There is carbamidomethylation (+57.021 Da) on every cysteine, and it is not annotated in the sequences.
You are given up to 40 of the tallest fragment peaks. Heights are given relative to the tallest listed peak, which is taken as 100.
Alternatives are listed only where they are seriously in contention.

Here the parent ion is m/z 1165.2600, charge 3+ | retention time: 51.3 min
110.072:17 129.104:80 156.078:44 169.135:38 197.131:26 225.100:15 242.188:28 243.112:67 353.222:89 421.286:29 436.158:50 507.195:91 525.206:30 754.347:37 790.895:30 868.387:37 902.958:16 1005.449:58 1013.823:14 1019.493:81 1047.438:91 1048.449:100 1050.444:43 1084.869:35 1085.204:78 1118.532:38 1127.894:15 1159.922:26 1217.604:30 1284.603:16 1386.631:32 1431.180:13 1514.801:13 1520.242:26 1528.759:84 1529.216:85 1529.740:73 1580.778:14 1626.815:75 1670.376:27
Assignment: LKPVPVAQENQGVFFSGDSYLVLHNGPEEVSH
Conf.: 90%
Not ruled out: none found
Modified residues: none; Calculated mass: 3492.7314 Da; Taxon: Homo sapiens; Observed mass: 3492.758 Da; Order taken from the database: L1-K2, P3-D18, S19-L21, G26-V30
Fragment matches: 156.078 (y1 +H), 243.112 (y2 +S), 754.347 (y7), 868.387 (y8 +N), 1005.449 (y9 +H), 1118.532 (y10 +L), 1217.604 (y11 +V), 1580.778 (y14 +SYL), 790.895 (y14 2+), 1626.815 (y30 2+), 1084.869 (y30 3+), 242.188 (b2 +LK), 225.100 (y2-H2O), 1386.631 (y25-NH3 2+), 421.286 (b4-NH3), 110.072 (immonium H), 1085.204 (y30 3+ isotope)

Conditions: The sample was taken from Homo sapiens. Dissociation method: HCD.